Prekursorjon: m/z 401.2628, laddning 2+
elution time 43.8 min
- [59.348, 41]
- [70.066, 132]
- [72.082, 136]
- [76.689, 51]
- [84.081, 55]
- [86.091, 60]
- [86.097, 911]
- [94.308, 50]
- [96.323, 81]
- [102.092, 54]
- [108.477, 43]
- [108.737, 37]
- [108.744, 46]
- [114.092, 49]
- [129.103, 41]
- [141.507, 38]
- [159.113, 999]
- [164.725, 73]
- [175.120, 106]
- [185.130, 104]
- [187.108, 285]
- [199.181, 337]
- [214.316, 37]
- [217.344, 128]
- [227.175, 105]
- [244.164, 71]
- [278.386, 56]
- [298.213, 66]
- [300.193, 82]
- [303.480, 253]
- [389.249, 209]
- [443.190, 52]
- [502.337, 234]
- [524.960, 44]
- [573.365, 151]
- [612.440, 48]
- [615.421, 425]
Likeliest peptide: SVLLTLR
Assignment confidence: good, 95%
Monoisotopic mass: 800.5120 Da
Error: -1.2 ppm
Intensity explained: 67%
Cleavages seen: 4 of 6
Organism: Drosophila melanogaster
Neutral mass: 800.511 Da
Order taken from the database: S1-V2, T5-L6
Ions assigned:
- [59.348, 41] = ?
- [70.066, 132] = ?
- [72.082, 136] = immonium V
- [76.689, 51] = ?
- [84.081, 55] = ?
- [86.091, 60] = ?
- [86.097, 911] = immonium L/I
- [94.308, 50] = ?
- [96.323, 81] = ?
- [102.092, 54] = ?
- [108.477, 43] = ?
- [108.737, 37] = ?
- [108.744, 46] = ?
- [114.092, 49] = ?
- [129.103, 41] = ?
- [141.507, 38] = ?
- [159.113, 999] = a2
- [164.725, 73] = ?
- [175.120, 106] = y1
- [185.130, 104] = ?
- [187.108, 285] = b2
- [199.181, 337] = internal LL-CO
- [214.316, 37] = ?
- [217.344, 128] = ?
- [227.175, 105] = internal LL
- [244.164, 71] = ?
- [278.386, 56] = ?
- [298.213, 66] = ?
- [300.193, 82] = b3
- [303.480, 253] = ?
- [389.249, 209] = y3
- [443.190, 52] = ?
- [502.337, 234] = y4
- [524.960, 44] = ?
- [573.365, 151] = ?
- [612.440, 48] = ?
- [615.421, 425] = y5

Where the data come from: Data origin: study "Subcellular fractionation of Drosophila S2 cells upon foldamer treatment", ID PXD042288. Taxon: Drosophila melanogaster. Conditions of this sample: material: cultured cells; medium: Schneider's Drosophila medium; time: 48 h. Enzyme used for proteolysis: trypsin. The instrument was Q Exactive HF, and the fragmentation method was HCD.